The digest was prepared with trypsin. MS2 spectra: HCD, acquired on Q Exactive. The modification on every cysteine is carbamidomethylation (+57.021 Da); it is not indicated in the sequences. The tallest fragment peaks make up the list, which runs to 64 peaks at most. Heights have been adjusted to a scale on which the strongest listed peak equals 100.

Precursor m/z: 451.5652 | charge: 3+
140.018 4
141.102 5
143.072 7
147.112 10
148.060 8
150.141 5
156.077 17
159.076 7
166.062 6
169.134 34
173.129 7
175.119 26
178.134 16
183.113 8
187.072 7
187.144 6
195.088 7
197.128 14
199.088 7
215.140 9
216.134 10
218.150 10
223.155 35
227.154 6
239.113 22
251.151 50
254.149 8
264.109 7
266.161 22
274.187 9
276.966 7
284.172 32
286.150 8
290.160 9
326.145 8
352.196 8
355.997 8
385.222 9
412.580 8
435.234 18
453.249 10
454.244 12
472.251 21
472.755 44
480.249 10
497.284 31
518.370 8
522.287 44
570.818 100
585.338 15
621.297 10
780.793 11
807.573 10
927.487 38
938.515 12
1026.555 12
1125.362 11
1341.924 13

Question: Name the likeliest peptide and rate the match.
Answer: HLTTEGELSTHK 99%

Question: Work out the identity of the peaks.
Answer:
| m/z | ion |
|---|---|
| 251.151 | b2 |
| 223.155 | a2 |
| 284.172 | y2 |
| 266.161 | y2-H2O |
| 472.251 | y4 |
| 435.234 | b4-H2O |
| 585.338 | y5 |
| 454.244 | y4-H2O |
| 621.297 | b6-H2O |
| 147.112 | y1 |
| 453.249 | b4 |
| 385.222 | y3 |
| 352.196 | b3 |
| 326.145 | STH internal |

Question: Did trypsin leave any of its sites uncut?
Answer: No site was missed.

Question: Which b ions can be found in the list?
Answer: b2, b3 and b4.